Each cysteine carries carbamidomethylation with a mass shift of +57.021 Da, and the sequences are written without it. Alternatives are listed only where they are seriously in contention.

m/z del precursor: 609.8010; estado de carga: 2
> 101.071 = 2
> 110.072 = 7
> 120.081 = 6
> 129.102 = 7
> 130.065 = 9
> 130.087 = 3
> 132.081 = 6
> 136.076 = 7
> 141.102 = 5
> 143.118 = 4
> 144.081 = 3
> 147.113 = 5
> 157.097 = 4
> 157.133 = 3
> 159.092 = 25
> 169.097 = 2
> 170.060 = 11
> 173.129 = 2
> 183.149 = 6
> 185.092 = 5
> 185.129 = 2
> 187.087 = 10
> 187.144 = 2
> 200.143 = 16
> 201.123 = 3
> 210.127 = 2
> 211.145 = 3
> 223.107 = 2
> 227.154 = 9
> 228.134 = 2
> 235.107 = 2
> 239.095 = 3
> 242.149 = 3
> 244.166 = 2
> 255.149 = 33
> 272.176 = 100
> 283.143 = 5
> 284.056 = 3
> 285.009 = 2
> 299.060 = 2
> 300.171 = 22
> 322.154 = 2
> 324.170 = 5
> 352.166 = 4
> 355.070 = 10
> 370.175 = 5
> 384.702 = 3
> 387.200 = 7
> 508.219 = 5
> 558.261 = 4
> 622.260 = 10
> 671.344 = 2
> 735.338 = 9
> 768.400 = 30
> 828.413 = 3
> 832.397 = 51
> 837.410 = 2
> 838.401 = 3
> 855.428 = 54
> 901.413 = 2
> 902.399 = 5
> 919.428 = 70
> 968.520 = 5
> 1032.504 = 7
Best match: WISPLNGERM[Oxidation]
Conf.: 0.99
Alternative assignments: none found
Modified residues: oxidation on M10; Theoretical neutral mass: 1217.5863 Da; Precursor error: +0.9 ppm; Matched intensity: 66%; Bonds covered: 8 of 9; Protein's organism: Danio rerio; Cleavage: one end was not made by the enzyme; Order taken from the database: R9-M10
Interpreted peaks: 157.097: internal-SP-CO; 159.092: imm W; 173.129: internal-IS-CO; 183.149: internal-PL-CO; 185.092: internal-SP; 201.123: internal-IS; 211.145: internal-PL; 228.134: internal-LN; 272.176: a(2); 300.171: b(2); 322.154: y(2); 387.200: b(3); 508.219: y(4); 558.261: y(5)-CH4SO; 622.260: y(5); 671.344: y(6)-CH4SO; 735.338: y(6); 768.400: b(7); 832.397: y(7); 855.428: y(8)-CH4SO; 901.413: y(8)-H2O; 902.399: y(8)-NH3; 919.428: y(8); 1032.504: y(9)

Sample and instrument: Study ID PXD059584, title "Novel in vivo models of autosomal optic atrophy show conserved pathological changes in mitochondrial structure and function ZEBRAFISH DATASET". Source organism: Danio rerio. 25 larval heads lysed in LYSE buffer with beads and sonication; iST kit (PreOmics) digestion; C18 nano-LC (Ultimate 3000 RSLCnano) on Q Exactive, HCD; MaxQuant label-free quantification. Recorded for this sample: material: larval heads. The protease here was trypsin. Measured on Q Exactive. Fragment m/z values are singly charged equivalents where a charge could be assigned, and as recorded otherwise.